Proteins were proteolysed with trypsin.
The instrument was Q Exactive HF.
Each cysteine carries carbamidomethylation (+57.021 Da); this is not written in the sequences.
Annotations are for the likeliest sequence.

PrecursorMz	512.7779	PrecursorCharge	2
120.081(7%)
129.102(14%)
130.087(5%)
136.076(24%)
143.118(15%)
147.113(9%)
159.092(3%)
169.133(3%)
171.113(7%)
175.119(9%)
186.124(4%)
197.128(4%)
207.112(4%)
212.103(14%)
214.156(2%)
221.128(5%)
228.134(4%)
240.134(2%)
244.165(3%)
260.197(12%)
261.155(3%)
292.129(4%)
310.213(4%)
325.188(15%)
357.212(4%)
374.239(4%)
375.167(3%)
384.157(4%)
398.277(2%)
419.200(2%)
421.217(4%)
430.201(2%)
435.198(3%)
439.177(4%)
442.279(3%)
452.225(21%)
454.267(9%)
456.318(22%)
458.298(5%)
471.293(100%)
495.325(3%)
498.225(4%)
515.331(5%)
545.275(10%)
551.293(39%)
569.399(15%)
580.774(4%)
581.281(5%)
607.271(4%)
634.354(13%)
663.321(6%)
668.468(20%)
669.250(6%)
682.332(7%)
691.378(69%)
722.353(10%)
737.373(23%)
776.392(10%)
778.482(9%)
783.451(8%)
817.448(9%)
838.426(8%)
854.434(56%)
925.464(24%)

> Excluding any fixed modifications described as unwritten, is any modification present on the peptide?
No modifications to list.

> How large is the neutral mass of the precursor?
1023.541 Da, where the mass equals 2 times (m/z − 1.00728).

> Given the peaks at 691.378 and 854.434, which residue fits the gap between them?
Spacing 163.056 -> tyrosine (Y), residue mass 163.063.

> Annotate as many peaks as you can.
y1 +K	147.113
y2 +L	260.197
y3 +N	374.239
y4 +P	471.293
y5 +Y	634.354
y6 +G	691.378
y7 +Y	854.434
b2 +VA	171.113
y1-18	129.102
y1-17	130.087
y3-17	357.212
y4-17	454.267
a2	143.118
int(PN)	212.103
int(NL)	228.134
int(AYG)	292.129
int(PNL)	325.188
int(YPN)	375.167
int(YGY)	384.157
imm. Y	136.076

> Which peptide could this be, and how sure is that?
VAYGYPNLK
Confidence: 0.99

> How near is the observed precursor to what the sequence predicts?
Error +2.3 ppm vs. calculated m/z 512.7767.

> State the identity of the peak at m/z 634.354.
m/z 634.354: y5, the last 5 residues (YPNLK), charge 1+.

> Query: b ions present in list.
b2.